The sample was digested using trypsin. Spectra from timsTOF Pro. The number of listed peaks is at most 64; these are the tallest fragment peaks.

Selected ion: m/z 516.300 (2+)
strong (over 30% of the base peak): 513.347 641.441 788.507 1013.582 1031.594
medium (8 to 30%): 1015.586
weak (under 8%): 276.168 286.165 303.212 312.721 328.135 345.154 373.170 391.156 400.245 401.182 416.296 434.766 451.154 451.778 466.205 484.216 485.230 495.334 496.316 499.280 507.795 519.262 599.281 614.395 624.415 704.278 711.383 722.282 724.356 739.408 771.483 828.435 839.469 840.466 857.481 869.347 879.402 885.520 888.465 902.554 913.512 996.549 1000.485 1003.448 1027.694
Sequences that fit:
- ENFKPLKR (99%)
Matched intensity: 70%
Backbone bonds with an ion: 7 of 7
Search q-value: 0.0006
Termini: one end was not made by the enzyme
Order not shown by the fragments: none
Fragment annotation: 276.17 -> internal FK, 303.21 -> y2, 391.16 -> b3, 416.30 -> y3, 451.78 -> y7++, 495.33 -> y4-H2O, 496.32 -> y4-NH3, 513.35 -> y4, 599.28 -> b5-NH3, 624.42 -> y5-NH3, 641.44 -> y5, 711.38 -> b6-H2O, 771.48 -> y6-NH3, 788.51 -> y6, 839.47 -> b7-H2O, 857.48 -> b7, 885.52 -> y7-NH3, 902.55 -> y7, 1031.59 -> precursor